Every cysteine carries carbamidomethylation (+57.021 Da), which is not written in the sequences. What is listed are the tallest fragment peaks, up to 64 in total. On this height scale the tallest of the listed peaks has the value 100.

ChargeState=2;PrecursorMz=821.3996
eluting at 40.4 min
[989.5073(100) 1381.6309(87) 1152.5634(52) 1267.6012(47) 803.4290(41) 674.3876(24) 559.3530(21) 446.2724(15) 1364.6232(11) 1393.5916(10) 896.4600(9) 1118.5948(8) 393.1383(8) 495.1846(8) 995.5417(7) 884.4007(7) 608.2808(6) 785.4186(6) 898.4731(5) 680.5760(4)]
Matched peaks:
446.2724 y4
559.3530 y5 +I
674.3876 y6 +D
803.4290 y7 +E
989.5073 y8 +W
1152.5634 y9 +Y
1267.6012 y10 +D
1381.6309 y11 +N
785.4186 y7-H2O
1364.6232 y11-NH3
393.1383 internal-NDY
Possible peptides:
* LFNDYWEDIGTIR [99%]
Mods: none
Molecular formula: C76H108N18O23
Calculated mass: 1640.7835 Da
Mass error: +0.7 ppm
Matched intensity: 87%
Measured neutral mass: 1640.785 Da
Peptide ends: one end was not made by the enzyme

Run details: Derived from Arabidopsis thaliana. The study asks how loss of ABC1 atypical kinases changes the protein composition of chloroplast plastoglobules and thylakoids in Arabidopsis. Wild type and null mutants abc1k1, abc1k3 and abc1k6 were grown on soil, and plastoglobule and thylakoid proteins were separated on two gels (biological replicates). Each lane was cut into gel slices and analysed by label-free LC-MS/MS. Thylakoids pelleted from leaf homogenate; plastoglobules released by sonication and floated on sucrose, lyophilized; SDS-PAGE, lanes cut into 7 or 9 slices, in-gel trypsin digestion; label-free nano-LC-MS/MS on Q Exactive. Sample conditions: strain: Col-0; time: 2.5 weeks growth; medium: soil, 16 hour photoperiod. The digest was prepared with trypsin. Measurements were performed with Q Exactive as the instrument.